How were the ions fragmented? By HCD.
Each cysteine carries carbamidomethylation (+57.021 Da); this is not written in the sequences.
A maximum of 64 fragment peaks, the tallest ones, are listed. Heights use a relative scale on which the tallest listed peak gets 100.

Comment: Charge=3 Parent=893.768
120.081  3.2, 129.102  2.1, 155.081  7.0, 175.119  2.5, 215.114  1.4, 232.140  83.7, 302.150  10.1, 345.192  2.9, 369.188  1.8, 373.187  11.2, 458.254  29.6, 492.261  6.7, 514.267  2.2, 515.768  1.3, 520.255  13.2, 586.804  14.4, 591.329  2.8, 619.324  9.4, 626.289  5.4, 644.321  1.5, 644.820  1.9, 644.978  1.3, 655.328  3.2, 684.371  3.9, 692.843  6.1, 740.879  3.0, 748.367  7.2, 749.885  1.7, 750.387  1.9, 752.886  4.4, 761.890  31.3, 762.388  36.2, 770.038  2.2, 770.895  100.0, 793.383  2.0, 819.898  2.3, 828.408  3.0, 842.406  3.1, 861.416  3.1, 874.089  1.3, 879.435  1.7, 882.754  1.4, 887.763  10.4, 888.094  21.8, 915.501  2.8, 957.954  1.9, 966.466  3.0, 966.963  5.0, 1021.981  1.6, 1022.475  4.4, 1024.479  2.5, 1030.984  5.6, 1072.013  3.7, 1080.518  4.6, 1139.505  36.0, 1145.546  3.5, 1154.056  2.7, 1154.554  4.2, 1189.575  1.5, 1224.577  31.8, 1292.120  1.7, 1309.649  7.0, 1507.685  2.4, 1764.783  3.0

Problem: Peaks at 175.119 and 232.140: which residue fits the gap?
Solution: A gap of 57.021 fits glycine (G), residue mass 57.021.

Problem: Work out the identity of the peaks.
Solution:
m/z 175.119: y1 +R
m/z 232.140: y2 +G
m/z 915.501: y8
m/z 458.254: y8^2
m/z 515.768: y9^2 +D
m/z 586.804: y11^2 +AA
m/z 644.321: y12^2 +D
m/z 770.895: y14^2 +PR
m/z 828.408: y15^2 +D
m/z 966.466: y17^2 +FE
m/z 1030.984: y18^2 +E
m/z 1080.518: y19^2 +V
m/z 1154.056: y20^2 +F
m/z 1189.575: y21^2 +A
m/z 793.383: y21^3
m/z 842.406: y22^3 +F
m/z 861.416: y23^3 +G
m/z 155.081: b2 +PG
m/z 302.150: b3 +F
m/z 373.187: b4 +A
m/z 520.255: b5 +F
m/z 619.324: b6 +V
m/z 748.367: b7 +E
m/z 1024.479: b9 +FE
m/z 1139.505: b10 +D
m/z 1507.685: b13 +PRD
m/z 1764.783: b16 +AAD
m/z 1224.577: b22^2
m/z 215.114: y2-NH3
m/z 761.890: y14-H2O^2
m/z 762.388: y14-NH3^2
m/z 819.898: y15-NH3^2
m/z 957.954: y17-NH3^2
m/z 1021.981: y18-H2O^2
m/z 1022.475: y18-NH3^2
m/z 1072.013: y19-NH3^2
m/z 1145.546: y20-NH3^2
m/z 345.192: a4
m/z 492.261: a5
m/z 591.329: a6
m/z 887.763: precursor-H2O^3
m/z 888.094: precursor-NH3^3
m/z 369.188: int DPR
m/z 626.289: int PRDAAD
m/z 120.081: F immonium
m/z 644.820: y12^2 isotope
m/z 966.963: y17^2 isotope
m/z 1154.554: y20^2 isotope

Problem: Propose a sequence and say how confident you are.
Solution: PGFAFVEFEDPRDAADAVRELDGR (0.99)